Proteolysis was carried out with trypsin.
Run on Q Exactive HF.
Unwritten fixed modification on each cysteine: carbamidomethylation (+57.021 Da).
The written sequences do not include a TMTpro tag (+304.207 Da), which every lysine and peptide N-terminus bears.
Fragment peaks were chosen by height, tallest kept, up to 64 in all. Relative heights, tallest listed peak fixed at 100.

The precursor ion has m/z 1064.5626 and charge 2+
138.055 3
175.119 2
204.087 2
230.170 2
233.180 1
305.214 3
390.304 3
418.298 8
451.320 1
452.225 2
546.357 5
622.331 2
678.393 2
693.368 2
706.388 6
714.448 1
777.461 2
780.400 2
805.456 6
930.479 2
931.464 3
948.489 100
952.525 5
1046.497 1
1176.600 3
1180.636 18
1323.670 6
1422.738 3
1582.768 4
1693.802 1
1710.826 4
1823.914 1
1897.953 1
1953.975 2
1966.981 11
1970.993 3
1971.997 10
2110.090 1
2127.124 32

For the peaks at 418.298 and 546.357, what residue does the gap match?
The gap amounts to 128.059; the matching residue is glutamine (Q) at residue mass 128.059.

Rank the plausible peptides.
LQCVFLDPASAGIGYGR
Confidence: 99%

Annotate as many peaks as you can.
m/z 175.12: y1
m/z 452.23: y4
m/z 622.33: y6
m/z 693.37: y7
m/z 780.40: y8
m/z 948.49: y10
m/z 1176.60: y12
m/z 1323.67: y13
m/z 1422.74: y14
m/z 1582.77: y15
m/z 1710.83: y16
m/z 418.30: b1
m/z 546.36: b2
m/z 706.39: b3
m/z 805.46: b4
m/z 952.53: b5
m/z 1180.64: b7
m/z 930.48: y10-18
m/z 931.46: y10-17
m/z 1046.50: y11-17
m/z 1693.80: y16-17
m/z 390.30: a1
m/z 678.39: a3
m/z 777.46: a4
m/z 305.21: intact tag

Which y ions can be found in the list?
y1, y4, y6, y7, y8, y10, y12, y13, y14, y15 and y16.

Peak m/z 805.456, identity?
m/z 805.456 is identified as b4, representing the first 4 residues (LQCV), charge 1+.

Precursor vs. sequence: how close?
Referenced to the computed m/z of 1064.5627, the error is 0.0 ppm.

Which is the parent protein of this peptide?
Rho GTPase-activating protein 35 (Arhgap35, P81128), residues 728 to 744 (other genes whose proteins hold it: 1).